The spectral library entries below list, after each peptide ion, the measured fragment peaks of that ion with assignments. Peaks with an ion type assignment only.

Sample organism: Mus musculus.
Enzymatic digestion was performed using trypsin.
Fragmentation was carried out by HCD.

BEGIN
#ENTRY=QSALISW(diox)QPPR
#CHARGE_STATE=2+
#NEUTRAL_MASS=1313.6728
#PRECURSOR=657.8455
# MZ | Rel. Int. | Ion
101.0715 | 12 | a1
175.1191 | 16 | y1
188.1031 | 6 | a2
198.0876 | 14 | b2-18
199.0714 | 4 | b2-17
201.1236 | 15 | int IS
216.0981 | 14 | b2
269.1247 | 14 | b3-18
287.1349 | 22 | b3
352.1988 | 6 | y3-17
369.2243 | 31 | y3
382.2086 | 11 | b4-18
383.1925 | 16 | b4-17
400.2192 | 6 | b4
497.2828 | 5 | y4
648.8392 | 50 | prec-18^2
698.3262 | 9 | y5-17
715.3538 | 14 | y5
802.3850 | 100 | y6
915.4691 | 58 | y7
1028.5497 | 20 | y8
1099.5912 | 23 | y9
1186.6238 | 6 | y10
END
Chance of being right: 90%

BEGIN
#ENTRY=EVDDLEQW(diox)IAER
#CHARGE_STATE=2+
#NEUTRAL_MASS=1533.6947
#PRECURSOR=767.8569
# MZ | Rel. Int. | Ion
102.0556 | 12 | a1
175.1192 | 45 | y1
201.1237 | 98 | a2
211.1080 | 30 | b2-18
229.1186 | 25 | b2
231.0615 | 19 | int DD
243.1343 | 10 | int LE
304.1615 | 15 | y2
326.1352 | 21 | b3-18
344.1455 | 11 | b3
347.1380 | 8 | int QW(diox)
375.1990 | 53 | y3
441.1620 | 46 | b4-18
459.1727 | 10 | b4
488.2829 | 19 | y4
689.3260 | 23 | y5-17
706.3529 | 28 | y5
817.3821 | 12 | y6-17
834.4118 | 68 | y6
945.4449 | 15 | y7-18
963.4545 | 100 | y7
1076.5386 | 31 | y8
1191.5642 | 26 | y9
1306.5924 | 52 | y10
END
Chance of being right: 90%